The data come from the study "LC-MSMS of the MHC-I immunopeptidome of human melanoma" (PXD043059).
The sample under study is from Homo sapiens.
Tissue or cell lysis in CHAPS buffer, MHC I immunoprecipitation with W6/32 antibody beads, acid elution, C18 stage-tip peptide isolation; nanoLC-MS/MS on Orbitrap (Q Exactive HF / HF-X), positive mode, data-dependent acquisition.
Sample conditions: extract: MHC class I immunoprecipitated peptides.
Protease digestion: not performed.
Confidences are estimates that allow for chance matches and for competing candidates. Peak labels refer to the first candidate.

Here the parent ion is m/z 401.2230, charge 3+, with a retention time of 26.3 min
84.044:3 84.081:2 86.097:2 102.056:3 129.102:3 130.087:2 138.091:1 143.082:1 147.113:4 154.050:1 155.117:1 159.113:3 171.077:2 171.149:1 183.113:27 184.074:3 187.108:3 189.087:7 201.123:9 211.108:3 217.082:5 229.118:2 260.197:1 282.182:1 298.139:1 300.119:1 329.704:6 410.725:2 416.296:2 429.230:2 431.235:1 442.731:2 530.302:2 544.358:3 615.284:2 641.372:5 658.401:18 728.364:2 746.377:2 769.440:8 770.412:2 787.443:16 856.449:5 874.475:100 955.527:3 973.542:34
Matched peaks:
- y(1) +K, 147.113
- y(2) +L, 260.197
- y(3) +R, 416.296
- y(4) +Q, 544.358
- y(5) +N, 658.401
- y(5)^2, 329.704
- y(6) +E, 787.443
- y(7) +S, 874.475
- y(8) +V, 973.542
- b(2) +EV, 229.118
- y(1)-H2O, 129.102
- y(1)-NH3, 130.087
- y(5)-NH3, 641.372
- y(6)-H2O, 769.440
- y(6)-NH3, 770.412
- y(7)-NH3^2, 429.230
- y(8)-H2O, 955.527
- b(2)-H2O, 211.108
- a(1), 102.056
- a(2), 201.123
- internal-VS-CO, 159.113
- internal-VS, 187.108
- internal-SE-CO, 189.087
- internal-SE, 217.082
- E-H2O immonium, 84.044
- K-NH3 immonium, 84.081
- L/I immonium, 86.097
Candidate peptides:
1) EVVSENQRLK, confident
Mods: none; Molecular formula: C50H88N16O18; Explained intensity: 81%; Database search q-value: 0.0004; Protein's organism: Homo sapiens; Measured neutral mass: 1200.647 Da; Residues the ladder does not order: E1-V2